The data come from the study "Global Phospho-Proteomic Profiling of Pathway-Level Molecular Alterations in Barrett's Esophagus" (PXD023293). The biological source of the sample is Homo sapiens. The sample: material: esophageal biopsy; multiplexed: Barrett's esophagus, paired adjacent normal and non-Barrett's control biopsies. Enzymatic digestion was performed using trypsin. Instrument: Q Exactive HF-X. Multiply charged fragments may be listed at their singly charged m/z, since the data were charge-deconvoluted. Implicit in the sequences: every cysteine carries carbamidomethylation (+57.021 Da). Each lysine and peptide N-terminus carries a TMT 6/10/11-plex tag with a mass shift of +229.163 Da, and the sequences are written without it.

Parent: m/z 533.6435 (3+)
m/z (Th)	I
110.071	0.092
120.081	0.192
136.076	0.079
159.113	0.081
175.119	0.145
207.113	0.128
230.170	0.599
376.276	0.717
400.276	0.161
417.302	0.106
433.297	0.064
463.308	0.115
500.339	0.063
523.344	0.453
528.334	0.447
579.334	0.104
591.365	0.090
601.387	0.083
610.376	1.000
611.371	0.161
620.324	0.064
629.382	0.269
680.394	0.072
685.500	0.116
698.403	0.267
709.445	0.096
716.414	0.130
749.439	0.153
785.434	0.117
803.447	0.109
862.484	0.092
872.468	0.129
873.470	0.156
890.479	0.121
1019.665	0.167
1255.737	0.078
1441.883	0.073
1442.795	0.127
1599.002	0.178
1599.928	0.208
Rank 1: IGQTSSSVSFK [99%]
Error: +0.3 ppm | Matched intensity: 69% | Cleavages seen: 9 of 10 | Taxon: Homo sapiens | Observed mass: 1597.909 Da | Order not fixed by the main ion series: I1-G2
Peak labels: 376.276: y1 +K | 523.344: y2 +F | 610.376: y3 +S | 709.445: y4 +V | 400.276: b2 +IG | 528.334: b3 +Q | 629.382: b4 +T | 716.414: b5 +S | 803.447: b6 +S | 890.479: b7 +S | 620.324: y10-NH3++ | 611.371: b4-H2O | 698.403: b5-H2O | 785.434: b6-H2O | 872.468: b7-H2O | 500.339: a3 | 601.387: a4 | 862.484: a7 | 120.081: immonium F | 230.170: intact tag